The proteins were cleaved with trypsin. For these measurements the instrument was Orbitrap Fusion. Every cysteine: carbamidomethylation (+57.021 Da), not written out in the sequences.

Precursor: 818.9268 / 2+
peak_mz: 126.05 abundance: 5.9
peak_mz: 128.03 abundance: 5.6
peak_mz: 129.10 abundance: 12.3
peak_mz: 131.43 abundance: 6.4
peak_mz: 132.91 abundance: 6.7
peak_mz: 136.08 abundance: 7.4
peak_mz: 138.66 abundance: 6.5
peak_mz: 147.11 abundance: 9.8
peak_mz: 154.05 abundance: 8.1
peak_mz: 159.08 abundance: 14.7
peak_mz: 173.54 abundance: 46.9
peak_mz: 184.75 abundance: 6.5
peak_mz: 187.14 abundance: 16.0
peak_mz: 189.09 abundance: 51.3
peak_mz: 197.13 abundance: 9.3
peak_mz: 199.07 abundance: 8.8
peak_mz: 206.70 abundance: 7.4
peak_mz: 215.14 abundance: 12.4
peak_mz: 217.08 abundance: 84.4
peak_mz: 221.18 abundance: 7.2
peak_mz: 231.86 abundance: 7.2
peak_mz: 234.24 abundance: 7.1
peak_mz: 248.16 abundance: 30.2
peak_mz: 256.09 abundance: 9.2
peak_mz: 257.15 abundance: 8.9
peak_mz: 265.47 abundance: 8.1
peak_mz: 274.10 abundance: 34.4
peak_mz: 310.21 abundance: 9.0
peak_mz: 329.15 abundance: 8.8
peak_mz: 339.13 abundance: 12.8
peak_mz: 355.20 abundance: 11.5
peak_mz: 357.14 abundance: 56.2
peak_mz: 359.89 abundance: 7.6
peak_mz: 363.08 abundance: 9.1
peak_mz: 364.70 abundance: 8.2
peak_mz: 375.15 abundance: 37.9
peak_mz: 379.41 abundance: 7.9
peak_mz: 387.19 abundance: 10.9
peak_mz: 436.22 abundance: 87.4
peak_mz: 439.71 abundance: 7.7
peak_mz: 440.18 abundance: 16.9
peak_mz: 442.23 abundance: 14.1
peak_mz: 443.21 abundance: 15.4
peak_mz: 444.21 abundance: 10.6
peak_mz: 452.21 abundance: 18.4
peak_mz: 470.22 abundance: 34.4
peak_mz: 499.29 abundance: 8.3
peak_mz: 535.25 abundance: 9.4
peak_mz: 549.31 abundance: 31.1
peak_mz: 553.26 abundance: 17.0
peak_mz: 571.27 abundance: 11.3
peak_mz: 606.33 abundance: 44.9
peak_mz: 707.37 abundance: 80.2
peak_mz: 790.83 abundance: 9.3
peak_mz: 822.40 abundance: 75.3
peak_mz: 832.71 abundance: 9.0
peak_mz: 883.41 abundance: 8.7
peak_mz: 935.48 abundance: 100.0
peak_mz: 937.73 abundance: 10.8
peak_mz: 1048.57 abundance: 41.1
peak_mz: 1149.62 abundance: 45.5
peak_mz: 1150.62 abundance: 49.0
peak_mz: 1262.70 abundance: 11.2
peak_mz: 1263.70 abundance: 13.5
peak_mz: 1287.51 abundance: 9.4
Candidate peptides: {"SEGTLTIIDTGIGMTK": "confident"}
Molecular formula: C69H121N17O26S
Monoisotopic mass: 1635.8389 Da
Precursor error: +0.1 ppm
Share of listed intensity explained: 73%
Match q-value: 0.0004
Marked peaks:
mz,ion
935.48,y9
436.22,y4
217.08,b2
707.37,y7
822.40,y8
357.14,b4-H2O
189.09,a2
1150.62,y11 isotope
1149.62,y11
606.33,y6
1048.57,y10
375.15,b4
470.22,b5-H2O
274.10,b3
549.31,y5
248.16,y2
187.14,int. TL-CO
159.08,int. GT
1263.70,y12 isotope
215.14,int. TL
129.10,y1-H2O
571.27,b6-H2O
1262.70,y12
387.19,int. IDTG
147.11,y1
197.13,int. TL-H2O
256.09,b3-H2O
199.07,b2-H2O